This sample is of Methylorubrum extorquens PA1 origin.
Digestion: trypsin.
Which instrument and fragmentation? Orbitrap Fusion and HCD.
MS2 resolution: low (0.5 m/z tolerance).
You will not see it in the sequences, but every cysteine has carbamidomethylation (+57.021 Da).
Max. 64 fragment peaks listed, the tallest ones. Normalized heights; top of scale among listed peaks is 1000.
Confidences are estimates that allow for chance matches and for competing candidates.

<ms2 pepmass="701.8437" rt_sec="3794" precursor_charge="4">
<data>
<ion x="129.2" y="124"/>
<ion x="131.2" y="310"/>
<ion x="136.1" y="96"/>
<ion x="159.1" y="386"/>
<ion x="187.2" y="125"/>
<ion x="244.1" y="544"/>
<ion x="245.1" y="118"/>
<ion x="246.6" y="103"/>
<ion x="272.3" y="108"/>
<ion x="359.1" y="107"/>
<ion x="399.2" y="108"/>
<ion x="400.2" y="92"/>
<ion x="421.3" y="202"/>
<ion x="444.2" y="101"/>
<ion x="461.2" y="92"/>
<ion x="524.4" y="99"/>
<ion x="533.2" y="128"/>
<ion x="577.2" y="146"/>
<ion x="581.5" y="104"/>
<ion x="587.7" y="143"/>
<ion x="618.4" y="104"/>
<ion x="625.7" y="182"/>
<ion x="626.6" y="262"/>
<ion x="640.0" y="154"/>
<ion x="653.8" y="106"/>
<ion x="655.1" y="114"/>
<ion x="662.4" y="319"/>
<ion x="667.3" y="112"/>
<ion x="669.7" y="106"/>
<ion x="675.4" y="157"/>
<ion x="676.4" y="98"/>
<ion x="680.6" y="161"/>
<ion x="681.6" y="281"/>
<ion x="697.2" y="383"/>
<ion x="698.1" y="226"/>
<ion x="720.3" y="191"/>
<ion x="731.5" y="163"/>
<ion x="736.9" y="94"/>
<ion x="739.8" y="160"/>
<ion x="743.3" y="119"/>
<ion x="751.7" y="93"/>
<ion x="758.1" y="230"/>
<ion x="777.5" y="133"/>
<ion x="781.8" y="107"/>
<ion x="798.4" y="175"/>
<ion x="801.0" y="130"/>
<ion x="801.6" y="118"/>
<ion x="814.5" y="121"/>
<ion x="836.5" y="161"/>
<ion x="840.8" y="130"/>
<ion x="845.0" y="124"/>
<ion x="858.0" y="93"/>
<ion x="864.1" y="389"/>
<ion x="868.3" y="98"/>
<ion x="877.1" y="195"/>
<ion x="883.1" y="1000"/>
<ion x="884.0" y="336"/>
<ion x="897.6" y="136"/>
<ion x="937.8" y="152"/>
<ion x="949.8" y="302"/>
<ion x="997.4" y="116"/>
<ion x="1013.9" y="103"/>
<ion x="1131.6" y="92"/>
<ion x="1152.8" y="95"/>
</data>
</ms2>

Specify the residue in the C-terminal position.
Lysine (K)

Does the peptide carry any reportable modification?
Negative.

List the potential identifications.
SAGGMEDMKGDMGGSAAVVGTLHALASRK
P(correct): 0.99
Next best: none found

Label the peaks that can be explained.
y4 = 461.2, y11 = 1152.8, y12++ +V = 626.6, y17++ = 798.4, y20++ +GDM = 949.8, y21++ +K = 1013.9, y25+++ = 845.0, y27+++ +GG = 883.1, b2 +SA = 159.1, b6 = 533.2, b17++ = 777.5, y1-H2O = 129.2, y4-NH3 = 444.2, a2 = 131.2